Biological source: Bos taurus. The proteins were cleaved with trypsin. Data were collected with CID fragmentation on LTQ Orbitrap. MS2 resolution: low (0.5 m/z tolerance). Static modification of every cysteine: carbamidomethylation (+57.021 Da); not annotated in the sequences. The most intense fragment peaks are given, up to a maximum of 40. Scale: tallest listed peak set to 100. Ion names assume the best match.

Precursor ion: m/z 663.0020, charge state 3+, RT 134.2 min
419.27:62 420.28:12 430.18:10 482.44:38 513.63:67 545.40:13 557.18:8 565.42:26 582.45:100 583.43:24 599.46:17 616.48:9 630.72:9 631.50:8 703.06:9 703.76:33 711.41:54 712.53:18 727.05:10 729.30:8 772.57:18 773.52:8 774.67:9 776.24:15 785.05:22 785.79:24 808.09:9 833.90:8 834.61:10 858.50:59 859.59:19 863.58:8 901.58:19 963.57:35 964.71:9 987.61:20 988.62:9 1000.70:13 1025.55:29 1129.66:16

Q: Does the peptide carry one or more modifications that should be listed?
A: None to report.

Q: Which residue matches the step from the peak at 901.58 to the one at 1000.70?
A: The two peaks differ by 99.12; this matches valine (V), residue mass 99.07.

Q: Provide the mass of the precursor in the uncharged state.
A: By the relation M = (m/z − 1.00728) × 3, M is 1985.984 Da.

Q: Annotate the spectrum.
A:
- 419.27: y3
- 420.28: y3 isotope
- 545.40: b5
- 565.42: b10++ or y4-NH3
- 582.45: y4
- 583.43: y4 isotope
- 703.76: b12++
- 711.41: y5
- 712.53: y5 isotope
- 772.57: b7
- 773.52: b7 isotope
- 785.05: b13++
- 858.50: y6
- 859.59: y6 isotope
- 901.58: b8
- 987.61: y7
- 988.62: y7 isotope
- 1000.70: b9
- 1129.66: b10

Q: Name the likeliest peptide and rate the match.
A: TKSDLNIEVEFEYPFR
Match confidence: secure

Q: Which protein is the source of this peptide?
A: Synaptophysin (SYP, P20488), residues 61 to 76.

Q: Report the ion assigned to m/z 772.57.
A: m/z 772.57 is due to b7, that is, the first 7 residues (TKSDLNI), charge 1+.

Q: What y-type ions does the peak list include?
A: y3, y4, y5, y6 and y7.